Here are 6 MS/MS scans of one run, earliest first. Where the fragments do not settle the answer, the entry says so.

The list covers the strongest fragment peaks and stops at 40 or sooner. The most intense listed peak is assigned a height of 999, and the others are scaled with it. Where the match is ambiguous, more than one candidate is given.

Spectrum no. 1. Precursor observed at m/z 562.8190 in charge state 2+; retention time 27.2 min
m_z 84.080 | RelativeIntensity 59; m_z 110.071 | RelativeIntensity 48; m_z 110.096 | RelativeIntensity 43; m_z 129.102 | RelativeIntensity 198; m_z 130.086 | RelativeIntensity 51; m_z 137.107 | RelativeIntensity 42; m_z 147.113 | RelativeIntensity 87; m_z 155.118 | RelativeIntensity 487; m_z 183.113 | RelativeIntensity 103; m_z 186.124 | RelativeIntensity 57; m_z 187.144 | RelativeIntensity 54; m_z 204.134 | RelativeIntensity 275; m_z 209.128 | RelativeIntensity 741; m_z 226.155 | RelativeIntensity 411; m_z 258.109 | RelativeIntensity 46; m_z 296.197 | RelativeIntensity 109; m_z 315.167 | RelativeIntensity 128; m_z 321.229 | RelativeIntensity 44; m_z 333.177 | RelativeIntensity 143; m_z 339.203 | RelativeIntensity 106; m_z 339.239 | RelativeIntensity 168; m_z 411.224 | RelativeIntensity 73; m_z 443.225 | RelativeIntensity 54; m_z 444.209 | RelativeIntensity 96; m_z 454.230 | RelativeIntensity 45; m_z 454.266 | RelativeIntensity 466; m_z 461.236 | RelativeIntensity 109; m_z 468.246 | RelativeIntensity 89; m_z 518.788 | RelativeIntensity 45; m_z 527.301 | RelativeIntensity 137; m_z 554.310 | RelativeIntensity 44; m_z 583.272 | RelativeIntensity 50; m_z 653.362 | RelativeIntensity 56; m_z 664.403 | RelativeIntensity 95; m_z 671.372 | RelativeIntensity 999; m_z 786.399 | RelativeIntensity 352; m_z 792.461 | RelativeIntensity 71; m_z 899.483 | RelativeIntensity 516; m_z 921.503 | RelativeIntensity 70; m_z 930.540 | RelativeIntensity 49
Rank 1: (+26.02)-AKIDPLQEGK
Confidence: good
Other candidates: nothing close
Interpreted peaks: 84.080 immonium K-NH3, 129.102 y(1)-H2O, 130.086 y(1)-NH3, 147.113 y(1), 186.124 y(2)-H2O, 204.134 y(2), 209.128 b(2)-NH3, 226.155 b(2), 258.109 internal QE, 315.167 y(3)-H2O, 321.229 b(3)-H2O, 333.177 y(3), 339.203 internal PLQ, 339.239 b(3), 443.225 y(4)-H2O, 444.209 y(4)-NH3, 454.230 internal DPLQ, 454.266 b(4), 461.236 y(4), 468.246 internal PLQE, 554.310 p-NH3++, 653.362 y(6)-H2O, 664.403 b(6), 671.372 y(6), 786.399 y(7), 792.461 b(7), 899.483 y(8), 921.503 b(8)

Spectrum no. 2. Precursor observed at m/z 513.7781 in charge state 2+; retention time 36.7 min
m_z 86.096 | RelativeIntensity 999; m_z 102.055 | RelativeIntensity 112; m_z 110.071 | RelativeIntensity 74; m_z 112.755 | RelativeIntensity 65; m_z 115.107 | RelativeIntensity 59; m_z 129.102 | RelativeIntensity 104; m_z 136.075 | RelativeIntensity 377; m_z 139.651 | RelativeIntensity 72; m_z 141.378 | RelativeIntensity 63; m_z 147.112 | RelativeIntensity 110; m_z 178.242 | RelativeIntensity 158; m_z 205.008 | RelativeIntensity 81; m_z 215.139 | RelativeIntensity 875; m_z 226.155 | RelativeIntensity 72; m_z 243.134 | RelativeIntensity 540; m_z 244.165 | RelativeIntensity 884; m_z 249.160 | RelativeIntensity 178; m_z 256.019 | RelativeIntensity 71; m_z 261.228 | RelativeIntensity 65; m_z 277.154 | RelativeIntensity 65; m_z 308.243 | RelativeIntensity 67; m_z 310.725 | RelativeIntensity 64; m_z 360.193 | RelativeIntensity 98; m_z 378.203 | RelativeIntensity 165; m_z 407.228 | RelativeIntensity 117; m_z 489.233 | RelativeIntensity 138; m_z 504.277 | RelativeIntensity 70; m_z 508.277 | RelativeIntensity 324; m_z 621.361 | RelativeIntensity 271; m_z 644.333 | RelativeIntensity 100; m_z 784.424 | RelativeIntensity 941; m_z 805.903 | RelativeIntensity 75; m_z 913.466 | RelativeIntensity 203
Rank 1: unidentified

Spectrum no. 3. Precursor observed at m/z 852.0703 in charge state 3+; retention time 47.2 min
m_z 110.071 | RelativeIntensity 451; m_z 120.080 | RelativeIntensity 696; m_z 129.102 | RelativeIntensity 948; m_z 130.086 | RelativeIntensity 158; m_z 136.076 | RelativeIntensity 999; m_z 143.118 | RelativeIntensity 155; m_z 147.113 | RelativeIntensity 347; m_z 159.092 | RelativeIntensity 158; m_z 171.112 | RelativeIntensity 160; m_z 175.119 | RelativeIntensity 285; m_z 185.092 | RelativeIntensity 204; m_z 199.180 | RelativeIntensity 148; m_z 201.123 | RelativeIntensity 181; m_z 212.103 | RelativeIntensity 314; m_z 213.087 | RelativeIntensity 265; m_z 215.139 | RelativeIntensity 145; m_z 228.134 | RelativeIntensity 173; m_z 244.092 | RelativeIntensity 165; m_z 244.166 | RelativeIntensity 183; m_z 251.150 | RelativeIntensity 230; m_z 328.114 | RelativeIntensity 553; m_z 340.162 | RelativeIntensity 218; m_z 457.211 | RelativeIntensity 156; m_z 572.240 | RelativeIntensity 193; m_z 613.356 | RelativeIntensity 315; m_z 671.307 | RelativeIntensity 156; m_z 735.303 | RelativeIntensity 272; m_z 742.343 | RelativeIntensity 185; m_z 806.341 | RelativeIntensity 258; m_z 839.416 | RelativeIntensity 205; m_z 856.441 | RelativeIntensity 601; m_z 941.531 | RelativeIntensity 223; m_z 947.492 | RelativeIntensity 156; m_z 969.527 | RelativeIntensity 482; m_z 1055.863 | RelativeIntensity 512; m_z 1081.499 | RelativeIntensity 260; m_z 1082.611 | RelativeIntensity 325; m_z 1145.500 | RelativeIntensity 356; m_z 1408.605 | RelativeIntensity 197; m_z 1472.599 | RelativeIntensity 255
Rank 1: unknown

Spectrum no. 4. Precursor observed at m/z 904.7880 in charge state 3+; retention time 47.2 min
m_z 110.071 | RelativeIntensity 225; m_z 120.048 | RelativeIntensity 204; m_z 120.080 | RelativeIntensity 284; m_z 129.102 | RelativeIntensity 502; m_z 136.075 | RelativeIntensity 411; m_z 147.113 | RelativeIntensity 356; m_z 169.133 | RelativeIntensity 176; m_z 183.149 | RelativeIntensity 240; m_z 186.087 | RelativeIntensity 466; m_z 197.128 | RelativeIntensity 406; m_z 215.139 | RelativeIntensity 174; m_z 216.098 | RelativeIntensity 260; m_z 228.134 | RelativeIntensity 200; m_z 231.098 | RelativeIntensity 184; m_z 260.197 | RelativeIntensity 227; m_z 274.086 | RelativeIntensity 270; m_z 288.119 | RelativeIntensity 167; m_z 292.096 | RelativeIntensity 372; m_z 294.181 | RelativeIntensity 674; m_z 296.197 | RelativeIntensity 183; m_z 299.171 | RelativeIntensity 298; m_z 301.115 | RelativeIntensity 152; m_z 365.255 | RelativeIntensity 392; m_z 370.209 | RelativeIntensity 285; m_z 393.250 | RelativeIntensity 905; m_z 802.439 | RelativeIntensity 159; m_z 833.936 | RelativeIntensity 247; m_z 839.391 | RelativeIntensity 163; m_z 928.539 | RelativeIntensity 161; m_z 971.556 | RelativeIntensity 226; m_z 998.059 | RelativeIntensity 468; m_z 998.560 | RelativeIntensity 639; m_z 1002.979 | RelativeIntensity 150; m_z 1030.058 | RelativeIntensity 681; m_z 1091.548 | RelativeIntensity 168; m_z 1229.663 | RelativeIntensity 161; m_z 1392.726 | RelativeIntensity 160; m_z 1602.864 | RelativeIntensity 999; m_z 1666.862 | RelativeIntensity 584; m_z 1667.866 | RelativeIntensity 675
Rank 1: GSM(+15.99)FNTPPVVPIYTAM(+31.99)ENLRWIK
Confidence: speculative
Other candidates: GSM(+15.99)FNTPPVVPIYTAMENLRW(+31.99)IK (speculative)
Same sequence; the site is what is uncertain.
Interpreted peaks, taking the likeliest candidate: 120.080 immonium F, 129.102 y(1)-H2O, 136.075 immonium Y, 147.113 y(1), 260.197 y(2), 274.086 b(3)-H2O, 292.096 b(3), 294.181 internal PPV, 296.197 internal PVV, 393.250 internal PPVV, 833.936 y(13)++, 1030.058 y(17)++, 1666.862 y(13), 1667.866 y(13) isotope

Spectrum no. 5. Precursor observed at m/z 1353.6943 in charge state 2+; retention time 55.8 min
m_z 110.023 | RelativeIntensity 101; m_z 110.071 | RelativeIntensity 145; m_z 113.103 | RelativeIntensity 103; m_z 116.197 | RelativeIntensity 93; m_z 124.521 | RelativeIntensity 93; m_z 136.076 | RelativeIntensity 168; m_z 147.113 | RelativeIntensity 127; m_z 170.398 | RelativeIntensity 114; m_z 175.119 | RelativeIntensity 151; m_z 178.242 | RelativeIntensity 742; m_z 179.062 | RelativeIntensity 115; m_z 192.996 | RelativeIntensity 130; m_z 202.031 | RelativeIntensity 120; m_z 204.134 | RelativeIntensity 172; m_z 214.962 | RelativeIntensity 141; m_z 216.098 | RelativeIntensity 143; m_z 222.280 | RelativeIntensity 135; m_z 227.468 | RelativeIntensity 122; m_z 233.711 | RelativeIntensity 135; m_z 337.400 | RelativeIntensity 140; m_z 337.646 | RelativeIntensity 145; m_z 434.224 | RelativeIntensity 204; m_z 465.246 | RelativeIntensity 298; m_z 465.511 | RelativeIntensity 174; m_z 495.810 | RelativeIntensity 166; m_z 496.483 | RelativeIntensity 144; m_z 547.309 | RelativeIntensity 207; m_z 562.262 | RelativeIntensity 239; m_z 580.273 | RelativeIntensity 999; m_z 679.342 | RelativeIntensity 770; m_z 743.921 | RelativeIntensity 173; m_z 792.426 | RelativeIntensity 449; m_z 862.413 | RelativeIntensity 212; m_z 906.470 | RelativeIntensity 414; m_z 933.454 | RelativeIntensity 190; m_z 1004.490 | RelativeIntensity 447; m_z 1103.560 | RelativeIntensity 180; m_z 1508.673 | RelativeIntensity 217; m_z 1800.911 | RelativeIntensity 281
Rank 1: (+42.01)-VSVHDVINPSTGELIVAAGEEITEGK
Confidence: good
Other candidates: nothing close
Interpreted peaks: 110.071 immonium H, 147.113 y(1), 204.134 y(2), 434.224 y(4), 465.246 b(4), 547.309 y(5), 562.262 b(5)-H2O, 580.273 b(5), 679.342 b(6), 792.426 b(7), 862.413 y(8), 906.470 b(8), 933.454 y(9), 1004.490 y(10), 1103.560 y(11), 1800.911 y(18)

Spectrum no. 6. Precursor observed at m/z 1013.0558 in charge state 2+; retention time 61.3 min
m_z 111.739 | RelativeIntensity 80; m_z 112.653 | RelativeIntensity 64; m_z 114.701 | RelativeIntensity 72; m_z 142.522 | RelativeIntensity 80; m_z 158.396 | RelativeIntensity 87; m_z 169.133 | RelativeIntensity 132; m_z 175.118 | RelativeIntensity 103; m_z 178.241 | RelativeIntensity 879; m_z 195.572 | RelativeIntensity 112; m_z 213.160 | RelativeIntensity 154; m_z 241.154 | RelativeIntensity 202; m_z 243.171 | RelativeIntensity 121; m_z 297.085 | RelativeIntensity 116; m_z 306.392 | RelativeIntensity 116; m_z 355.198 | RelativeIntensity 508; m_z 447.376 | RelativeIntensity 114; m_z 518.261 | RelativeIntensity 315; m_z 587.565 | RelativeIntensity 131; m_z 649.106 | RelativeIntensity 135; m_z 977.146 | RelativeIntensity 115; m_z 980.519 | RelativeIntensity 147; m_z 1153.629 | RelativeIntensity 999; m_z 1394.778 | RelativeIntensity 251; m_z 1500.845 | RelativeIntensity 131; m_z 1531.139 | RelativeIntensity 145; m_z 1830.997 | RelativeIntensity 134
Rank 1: (+26.02)-TLNYLQIPVFAHLAWGR
Confidence: speculative
Other candidates: nothing close
Interpreted peaks: 175.118 y(1), 213.160 a(2), 241.154 b(2), 355.198 b(3), 518.261 b(4), 1153.629 y(10), 1394.778 y(12)

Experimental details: Sample from Prevotella intermedia ATCC 25611 = DSM 20706. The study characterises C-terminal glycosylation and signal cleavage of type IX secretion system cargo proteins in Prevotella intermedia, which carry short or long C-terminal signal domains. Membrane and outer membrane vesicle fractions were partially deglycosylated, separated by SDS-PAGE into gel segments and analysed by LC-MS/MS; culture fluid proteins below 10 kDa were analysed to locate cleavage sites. The sample: strain: ATCC 25611; medium: brain-heart infusion and tryptic soy broth with hemin, vitamin K and cysteine; time: 24 h growth. The protease here was trypsin. Instrument of acquisition: Orbitrap Fusion Lumos.